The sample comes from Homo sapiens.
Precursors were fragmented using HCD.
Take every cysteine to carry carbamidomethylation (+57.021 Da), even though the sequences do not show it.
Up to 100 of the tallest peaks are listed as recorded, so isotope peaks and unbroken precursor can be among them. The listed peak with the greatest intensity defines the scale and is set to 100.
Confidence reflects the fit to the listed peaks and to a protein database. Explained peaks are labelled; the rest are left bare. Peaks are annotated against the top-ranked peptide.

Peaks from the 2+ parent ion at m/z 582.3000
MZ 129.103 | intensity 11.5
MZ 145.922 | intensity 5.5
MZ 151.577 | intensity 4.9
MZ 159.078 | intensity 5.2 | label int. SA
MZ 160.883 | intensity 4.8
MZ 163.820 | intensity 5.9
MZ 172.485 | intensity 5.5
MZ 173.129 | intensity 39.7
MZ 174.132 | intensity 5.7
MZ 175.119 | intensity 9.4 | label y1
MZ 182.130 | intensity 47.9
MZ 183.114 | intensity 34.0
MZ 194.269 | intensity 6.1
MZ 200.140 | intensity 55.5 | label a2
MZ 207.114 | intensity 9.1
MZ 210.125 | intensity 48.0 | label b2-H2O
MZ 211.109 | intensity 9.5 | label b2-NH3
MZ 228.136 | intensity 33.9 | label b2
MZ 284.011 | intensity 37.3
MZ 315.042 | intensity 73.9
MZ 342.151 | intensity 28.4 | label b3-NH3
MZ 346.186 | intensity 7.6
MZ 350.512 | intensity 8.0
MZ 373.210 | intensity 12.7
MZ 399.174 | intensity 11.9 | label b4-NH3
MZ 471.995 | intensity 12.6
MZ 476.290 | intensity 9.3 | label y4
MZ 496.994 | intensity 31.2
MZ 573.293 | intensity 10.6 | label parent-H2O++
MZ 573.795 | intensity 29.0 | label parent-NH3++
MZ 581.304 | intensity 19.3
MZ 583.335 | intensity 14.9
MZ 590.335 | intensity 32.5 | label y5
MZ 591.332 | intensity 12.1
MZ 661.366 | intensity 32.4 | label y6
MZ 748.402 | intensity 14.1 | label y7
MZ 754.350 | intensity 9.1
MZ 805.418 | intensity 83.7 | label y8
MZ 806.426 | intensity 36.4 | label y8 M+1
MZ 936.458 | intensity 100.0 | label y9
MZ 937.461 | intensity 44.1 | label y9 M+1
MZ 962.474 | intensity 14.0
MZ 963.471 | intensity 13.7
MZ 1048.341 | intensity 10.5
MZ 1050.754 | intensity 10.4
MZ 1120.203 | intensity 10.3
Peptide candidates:
1. QVMGSANSTLR (very likely)
Theoretical neutral mass: 1162.5765 Da | Bond coverage: 7 of 10 | From protein: G-protein coupled receptor family C group 5 member C (GPRC5C, Q9NQ84) | Organism: Homo sapiens | Measured neutral mass: 1162.585 Da | Order taken from the database: Q1-V2, S8-L10